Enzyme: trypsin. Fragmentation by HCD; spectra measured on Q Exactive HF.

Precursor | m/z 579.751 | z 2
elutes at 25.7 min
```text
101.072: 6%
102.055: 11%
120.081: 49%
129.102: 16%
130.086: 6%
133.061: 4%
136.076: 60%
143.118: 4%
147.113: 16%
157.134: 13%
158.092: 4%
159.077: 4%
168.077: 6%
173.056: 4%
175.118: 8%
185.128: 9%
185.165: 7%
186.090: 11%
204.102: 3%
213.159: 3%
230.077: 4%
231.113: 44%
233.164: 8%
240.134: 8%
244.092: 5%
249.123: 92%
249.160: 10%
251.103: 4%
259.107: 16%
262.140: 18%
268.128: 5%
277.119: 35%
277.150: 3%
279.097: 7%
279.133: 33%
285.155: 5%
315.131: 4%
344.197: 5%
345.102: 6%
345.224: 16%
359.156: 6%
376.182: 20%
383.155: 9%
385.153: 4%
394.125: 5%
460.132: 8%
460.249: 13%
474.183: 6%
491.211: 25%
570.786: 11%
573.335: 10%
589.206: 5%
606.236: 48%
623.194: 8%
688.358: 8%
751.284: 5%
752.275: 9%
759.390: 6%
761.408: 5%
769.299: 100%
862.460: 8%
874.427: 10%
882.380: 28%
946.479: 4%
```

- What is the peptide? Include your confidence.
  * EFIYDDNDK (firm)

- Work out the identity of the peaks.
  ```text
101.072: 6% ?
102.055: 11% a1
120.081: 49% Imm-F
129.102: 16% y1-18
130.086: 6% y1-17
133.061: 4% ?
136.076: 60% Imm-Y
143.118: 4% ?
147.113: 16% y1
157.134: 13% ?
158.092: 4% ?
159.077: 4% ?
168.077: 6% ?
173.056: 4% ?
175.118: 8% ?
185.128: 9% ?
185.165: 7% ?
186.090: 11% ?
204.102: 3% ?
213.159: 3% ?
230.077: 4% internal DN
231.113: 44% ?
233.164: 8% ?
240.134: 8% ?
244.092: 5% ?
249.123: 92% a2
249.160: 10% ?
251.103: 4% internal YD-28
259.107: 16% b2-18
262.140: 18% y2
268.128: 5% ?
277.119: 35% b2
277.150: 3% ?
279.097: 7% internal YD
279.133: 33% ?
285.155: 5% ?
315.131: 4% ?
344.197: 5% ?
345.102: 6% internal DDN
345.224: 16% ?
359.156: 6% y3-17
376.182: 20% y3
383.155: 9% ?
385.153: 4% y6^2+
394.125: 5% internal YDD
460.132: 8% internal DDND
460.249: 13% ?
474.183: 6% y4-17
491.211: 25% y4
570.786: 11% ?
573.335: 10% ?
589.206: 5% y5-17
606.236: 48% y5
623.194: 8% ?
688.358: 8% ?
751.284: 5% y6-18
752.275: 9% y6-17
759.390: 6% ?
761.408: 5% ?
769.299: 100% y6
862.460: 8% ?
874.427: 10% ?
882.380: 28% y7
946.479: 4% ?
```

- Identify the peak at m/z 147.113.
  The annotation at m/z 147.113 is y1, which stands for the last residue (K), charge 1+.

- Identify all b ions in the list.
  b2.